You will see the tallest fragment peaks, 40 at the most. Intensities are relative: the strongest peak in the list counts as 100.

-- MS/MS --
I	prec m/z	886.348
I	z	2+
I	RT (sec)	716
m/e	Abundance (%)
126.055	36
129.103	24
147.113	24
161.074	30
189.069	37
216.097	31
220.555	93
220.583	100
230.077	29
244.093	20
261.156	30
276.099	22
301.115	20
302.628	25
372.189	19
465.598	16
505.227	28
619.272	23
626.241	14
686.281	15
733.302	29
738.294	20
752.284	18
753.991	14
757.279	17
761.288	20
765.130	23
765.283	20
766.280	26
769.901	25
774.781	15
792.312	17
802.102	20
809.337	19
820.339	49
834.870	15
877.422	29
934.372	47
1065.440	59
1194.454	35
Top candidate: GMSSSQEMNSNNDENK
Reliability: 0.99
Chemical formula: C65H106N22O32S2; Calculated monoisotopic mass: 1770.6785 Da; Bond coverage: 11 of 15; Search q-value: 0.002; Source protein: Surface protein P113 (P113, Q8ILP3); Order taken from the database: G1-M2, S4-Q6, D13-E14
Peaks accounted for: 1065.440 y9+, 820.339 y7+, 934.372 y8+, 189.069 b2+, 1194.454 y10+, 261.156 y2+, 161.074 a2+, 733.302 y6+, 505.227 y4+, 129.103 y1-H2O+, 147.113 y1+, 619.272 y5+, 276.099 b3+, 372.189 y3-H2O+, 792.312 y14++

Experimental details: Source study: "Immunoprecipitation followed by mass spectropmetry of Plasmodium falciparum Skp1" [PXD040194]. Material from Plasmodium falciparum 3D7 was analysed. Digest: trypsin. Fragmentation by HCD; spectra measured on Q Exactive HF.